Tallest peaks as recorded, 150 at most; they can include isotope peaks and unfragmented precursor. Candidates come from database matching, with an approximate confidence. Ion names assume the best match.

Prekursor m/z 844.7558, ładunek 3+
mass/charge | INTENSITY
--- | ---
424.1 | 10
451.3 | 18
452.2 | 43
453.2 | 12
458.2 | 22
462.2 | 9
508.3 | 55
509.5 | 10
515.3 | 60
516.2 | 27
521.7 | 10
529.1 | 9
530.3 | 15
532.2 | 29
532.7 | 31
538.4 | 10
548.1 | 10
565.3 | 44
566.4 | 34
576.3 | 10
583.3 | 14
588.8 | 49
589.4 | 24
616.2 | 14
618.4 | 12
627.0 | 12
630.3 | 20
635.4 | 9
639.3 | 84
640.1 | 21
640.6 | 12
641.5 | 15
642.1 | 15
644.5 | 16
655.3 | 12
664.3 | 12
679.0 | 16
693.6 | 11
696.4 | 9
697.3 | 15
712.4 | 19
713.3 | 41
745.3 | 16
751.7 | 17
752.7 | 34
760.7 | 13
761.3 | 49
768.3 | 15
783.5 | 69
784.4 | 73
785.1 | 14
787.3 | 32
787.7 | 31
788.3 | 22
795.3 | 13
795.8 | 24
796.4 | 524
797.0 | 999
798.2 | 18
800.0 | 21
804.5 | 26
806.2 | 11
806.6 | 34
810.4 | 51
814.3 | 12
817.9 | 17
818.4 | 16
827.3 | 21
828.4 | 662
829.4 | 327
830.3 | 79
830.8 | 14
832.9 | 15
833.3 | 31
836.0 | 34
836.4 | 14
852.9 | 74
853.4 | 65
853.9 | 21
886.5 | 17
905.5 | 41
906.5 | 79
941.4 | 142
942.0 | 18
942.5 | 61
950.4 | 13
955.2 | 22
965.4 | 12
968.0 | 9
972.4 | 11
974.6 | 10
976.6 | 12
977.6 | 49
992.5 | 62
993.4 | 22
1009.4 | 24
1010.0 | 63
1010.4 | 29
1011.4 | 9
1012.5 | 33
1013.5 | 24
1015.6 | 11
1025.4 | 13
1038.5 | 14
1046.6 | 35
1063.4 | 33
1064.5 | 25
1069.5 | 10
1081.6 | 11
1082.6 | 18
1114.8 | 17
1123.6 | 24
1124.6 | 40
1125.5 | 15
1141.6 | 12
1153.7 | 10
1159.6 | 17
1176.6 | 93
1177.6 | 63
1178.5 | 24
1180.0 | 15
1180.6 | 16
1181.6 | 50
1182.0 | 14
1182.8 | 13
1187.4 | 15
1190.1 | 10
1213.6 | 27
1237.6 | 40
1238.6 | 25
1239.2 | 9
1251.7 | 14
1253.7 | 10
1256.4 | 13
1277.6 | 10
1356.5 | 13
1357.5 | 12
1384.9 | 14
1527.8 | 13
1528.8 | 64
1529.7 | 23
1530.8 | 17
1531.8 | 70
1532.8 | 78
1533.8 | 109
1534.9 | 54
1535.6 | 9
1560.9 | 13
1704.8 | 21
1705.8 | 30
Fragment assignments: 458.2 (y3) | 515.3 (y4) | 516.2 (y4 M+1) | 639.3 (b10^2+) | 713.3 (y6-H2O) | 796.4 (b13^2+) | 810.4 (y7-H2O) | 828.4 (y7) | 829.4 (y7 M+1) | 852.9 (b14^2+) | 941.4 (y8) | 992.5 (b7) | 993.4 (b7 M+1) | 1012.5 (y9) | 1013.5 (y9 M+1) | 1063.4 (b8) | 1064.5 (b8 M+1) | 1123.6 (y10-NH3) | 1176.6 (b9) | 1177.6 (b9 M+1) | 1237.6 (y11-H2O)
Best match: (+304.21)-GTDDLGEALTDQALPDTGPWR
Posterior probability: 99%
Modified residues: a TMTpro tag on the N-terminus
Formula: C103[13C]7H171N27[15N]2O39
Monoisotopic mass: 2531.2465 Da
Precursor mass error: -0.3 ppm
Explained intensity: 37%
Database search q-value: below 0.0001
Neutral mass: 2531.246 Da
Residues whose order the peaks leave open: G1-E7, D11-Q12, P15-T17, P19-R21

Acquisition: The analysed material came from Streptomyces formicae. Protease: trypsin. Spectra were recorded on Orbitrap Eclipse using CID fragmentation. Fragments were measured at unit resolution, so match them within 0.5 m/z.